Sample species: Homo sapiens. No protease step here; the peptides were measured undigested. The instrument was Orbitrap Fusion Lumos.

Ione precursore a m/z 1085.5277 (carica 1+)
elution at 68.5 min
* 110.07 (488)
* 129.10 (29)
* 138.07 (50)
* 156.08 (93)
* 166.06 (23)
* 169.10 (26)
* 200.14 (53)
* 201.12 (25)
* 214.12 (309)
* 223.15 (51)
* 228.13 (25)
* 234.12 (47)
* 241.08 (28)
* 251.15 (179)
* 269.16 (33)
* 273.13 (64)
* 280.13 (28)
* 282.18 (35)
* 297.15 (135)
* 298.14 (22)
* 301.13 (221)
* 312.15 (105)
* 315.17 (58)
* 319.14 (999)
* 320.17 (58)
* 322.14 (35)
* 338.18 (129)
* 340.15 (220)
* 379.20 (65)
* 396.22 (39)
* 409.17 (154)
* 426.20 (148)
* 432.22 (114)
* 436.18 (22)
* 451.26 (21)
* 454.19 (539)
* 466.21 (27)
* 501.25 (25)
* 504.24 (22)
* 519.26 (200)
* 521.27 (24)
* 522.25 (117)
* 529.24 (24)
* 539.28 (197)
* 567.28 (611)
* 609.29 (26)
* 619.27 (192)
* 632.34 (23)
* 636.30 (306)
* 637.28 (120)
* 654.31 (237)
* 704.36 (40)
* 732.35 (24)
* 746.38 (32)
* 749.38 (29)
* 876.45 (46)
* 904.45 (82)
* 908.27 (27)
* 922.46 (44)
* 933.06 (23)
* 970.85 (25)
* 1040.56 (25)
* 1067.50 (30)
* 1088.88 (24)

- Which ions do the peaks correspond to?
  319.14 y2 +HY, 432.22 y3 +L, 519.26 y4 +S, 632.34 y5 +I, 746.38 y6 +N, 241.08 b2 +[-17.0265]-QE, 340.15 b3 +V, 454.19 b4 +N, 567.28 b5 +I, 654.31 b6 +S, 904.45 b8 +LH, 301.13 y2-H2O, 501.25 y4-H2O, 436.18 b4-H2O, 636.30 b6-H2O, 637.28 b6-NH3, 749.38 b7-H2O, 312.15 a3, 426.20 a4, 539.28 a5, 876.45 a8, 1067.50 precursor-H2O, 200.14 internal NI-CO, 201.12 internal IS, 214.12 internal VN, 223.15 internal LH-CO, 228.13 internal NI, 251.15 internal LH, 297.15 internal NIS-H2O, 315.17 internal NIS, 320.17 internal SLH-H2O, 338.18 internal SLH, 451.26 internal ISLH, 110.07 Imm-H

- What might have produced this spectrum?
  [-17.0265]-QEVNISLHY
Match probability: 99%